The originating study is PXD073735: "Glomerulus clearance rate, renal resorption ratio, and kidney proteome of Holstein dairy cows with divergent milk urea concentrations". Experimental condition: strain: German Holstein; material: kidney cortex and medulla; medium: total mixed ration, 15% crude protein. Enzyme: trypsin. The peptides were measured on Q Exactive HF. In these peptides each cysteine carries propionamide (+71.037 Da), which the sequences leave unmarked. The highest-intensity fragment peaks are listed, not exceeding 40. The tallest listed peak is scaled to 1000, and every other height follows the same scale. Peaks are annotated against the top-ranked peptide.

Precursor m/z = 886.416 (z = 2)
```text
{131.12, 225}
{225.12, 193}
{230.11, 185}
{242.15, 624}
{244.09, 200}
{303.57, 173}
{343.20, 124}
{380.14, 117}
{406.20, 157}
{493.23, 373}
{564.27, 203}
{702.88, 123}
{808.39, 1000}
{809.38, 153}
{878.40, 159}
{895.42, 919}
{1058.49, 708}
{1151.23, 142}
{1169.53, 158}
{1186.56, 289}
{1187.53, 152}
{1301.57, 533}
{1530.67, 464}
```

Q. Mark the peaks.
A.
225.12 → b2-NH3
230.11 → internal-QT
242.15 → b2
244.09 → internal-QD
343.20 → b3
406.20 → y4
493.23 → y5
564.27 → y6
808.39 → y8
878.40 → y9-NH3
895.42 → y9
1058.49 → y10
1169.53 → y11-NH3
1186.56 → y11
1301.57 → y12
1530.67 → y14

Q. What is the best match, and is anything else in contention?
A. IQTQDQYSPFASSSGR (0.99)

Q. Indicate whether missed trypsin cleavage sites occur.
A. No missed sites.

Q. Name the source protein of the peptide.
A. Methylcrotonoyl-CoA carboxylase subunit alpha, mitochondrial (MCCC1, E1BGC1), residues 552 to 567.

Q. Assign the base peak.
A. The identity of the m/z 808.39 peak is y8: the last 8 residues (PFASSSGR), charge 1+.

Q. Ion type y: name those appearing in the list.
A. y4, y5, y6, y8, y9, y10, y11, y12 and y14.